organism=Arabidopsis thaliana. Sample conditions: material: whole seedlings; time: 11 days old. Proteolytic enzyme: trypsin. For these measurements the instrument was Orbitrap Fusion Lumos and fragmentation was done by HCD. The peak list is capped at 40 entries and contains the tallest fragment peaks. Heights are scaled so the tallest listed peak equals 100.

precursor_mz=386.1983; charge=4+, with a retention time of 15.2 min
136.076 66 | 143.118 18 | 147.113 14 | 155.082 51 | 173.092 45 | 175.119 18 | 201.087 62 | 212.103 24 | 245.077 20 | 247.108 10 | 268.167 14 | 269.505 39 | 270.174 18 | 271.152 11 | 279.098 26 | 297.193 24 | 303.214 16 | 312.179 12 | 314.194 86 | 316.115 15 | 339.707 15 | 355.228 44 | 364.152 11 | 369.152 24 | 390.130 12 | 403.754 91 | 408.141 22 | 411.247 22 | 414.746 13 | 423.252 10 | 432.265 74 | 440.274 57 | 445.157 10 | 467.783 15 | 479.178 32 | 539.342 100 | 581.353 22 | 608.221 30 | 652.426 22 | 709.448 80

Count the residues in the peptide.
Its length is 14 residues.

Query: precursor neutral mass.
1540.764 Da, the result of (m/z minus 1.00728) times 4.

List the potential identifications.
AEYDEAGPGIVHRK
Confidence: 99%

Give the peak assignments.
147.113: y1, 303.214: y2, 440.274: y3, 539.342: y4, 270.174: y4(2+), 652.426: y5, 709.448: y6, 355.228: y6(2+), 403.754: y7(2+), 269.505: y7(3+), 432.265: y8(2+), 467.783: y9(2+), 201.087: b2, 364.152: b3, 479.178: b4, 608.221: b5, 423.252: y3-17, 173.092: a2, 155.082: internal GP, 212.103: internal GPG, 245.077: internal DE, 268.167: internal PGI, 279.098: internal YD, 316.115: internal DEA, 390.130: internal EYD-18, 408.141: internal EYD, 136.076: Imm-Y

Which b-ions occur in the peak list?
b2, b3, b4 and b5.

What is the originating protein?
Actin-8 (ACT8, Q96293), residues 362 to 375 (not unique: other genes encoding it, 3).